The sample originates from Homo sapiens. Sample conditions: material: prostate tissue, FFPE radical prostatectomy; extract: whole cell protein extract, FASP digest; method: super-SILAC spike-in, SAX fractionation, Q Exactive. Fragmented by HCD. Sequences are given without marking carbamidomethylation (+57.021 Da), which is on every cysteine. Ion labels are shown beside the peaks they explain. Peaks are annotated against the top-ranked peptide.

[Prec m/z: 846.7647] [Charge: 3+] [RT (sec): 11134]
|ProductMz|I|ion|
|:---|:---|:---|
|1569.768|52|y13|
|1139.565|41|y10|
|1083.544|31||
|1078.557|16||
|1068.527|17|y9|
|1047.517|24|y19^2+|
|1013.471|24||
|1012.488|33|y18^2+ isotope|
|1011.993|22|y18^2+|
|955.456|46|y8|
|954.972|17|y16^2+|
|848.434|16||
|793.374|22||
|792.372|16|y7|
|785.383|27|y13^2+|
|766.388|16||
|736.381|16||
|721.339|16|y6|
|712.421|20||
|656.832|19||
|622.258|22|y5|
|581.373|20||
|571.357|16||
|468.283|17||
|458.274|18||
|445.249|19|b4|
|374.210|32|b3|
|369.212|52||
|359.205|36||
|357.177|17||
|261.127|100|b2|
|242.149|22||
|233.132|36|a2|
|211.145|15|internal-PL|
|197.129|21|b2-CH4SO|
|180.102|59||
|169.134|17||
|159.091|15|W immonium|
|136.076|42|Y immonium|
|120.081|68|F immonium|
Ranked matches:
- LM[Oxidation]LAAGGPLEPFWALYAVHNQSH [99%]
Modified residues: oxidation on M2
Molecular formula: C118H172N30O31S
Calculated monoisotopic mass: 2537.2526 Da
Precursor mass error: +7.8 ppm
Organism: Homo sapiens
Observed mass: 2537.272 Da
Stretches of unproven order: L1-M2, P8-E10, P11-W13, H19-H23